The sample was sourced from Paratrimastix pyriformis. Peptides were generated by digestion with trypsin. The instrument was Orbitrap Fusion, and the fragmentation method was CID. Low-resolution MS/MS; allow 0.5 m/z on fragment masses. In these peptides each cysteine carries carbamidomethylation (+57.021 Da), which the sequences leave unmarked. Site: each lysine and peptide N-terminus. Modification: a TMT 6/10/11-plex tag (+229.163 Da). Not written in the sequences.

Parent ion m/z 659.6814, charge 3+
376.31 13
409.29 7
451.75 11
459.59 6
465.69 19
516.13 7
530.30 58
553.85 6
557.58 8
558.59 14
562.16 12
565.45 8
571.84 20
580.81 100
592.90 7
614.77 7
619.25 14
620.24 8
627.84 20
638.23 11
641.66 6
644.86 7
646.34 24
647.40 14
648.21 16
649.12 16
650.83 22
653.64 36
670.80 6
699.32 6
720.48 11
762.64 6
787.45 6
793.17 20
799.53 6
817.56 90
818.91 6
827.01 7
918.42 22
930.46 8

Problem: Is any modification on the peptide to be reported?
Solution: The answer is no.

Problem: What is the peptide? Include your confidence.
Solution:
1. MGVEFHETPTGWK, probability 99%

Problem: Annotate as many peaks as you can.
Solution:
376.31 y1
562.16 y2
619.25 y3
720.48 y4
817.56 y5
409.29 y5++
918.42 y6
592.90 y8++
646.34 b4
930.46 b6
465.69 b6++
530.30 b7++
580.81 b8++
799.53 y5-H2O
571.84 b8-H2O++
653.64 precursor-H2O+++
620.24 y3 iso1

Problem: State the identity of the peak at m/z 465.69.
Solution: The annotation at m/z 465.69 is b6++, which stands for the first 6 residues (MGVEFH), charge 2+.

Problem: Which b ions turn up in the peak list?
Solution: b4, b6, b7 and b8.

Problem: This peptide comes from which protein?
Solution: phosphoglucomutase (alpha-D-glucose-1,6-bisphosphate-dependent) (PAPYR_7324, A0ABQ8UIK5), residues 343 to 355.

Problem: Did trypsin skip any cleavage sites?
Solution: Zero.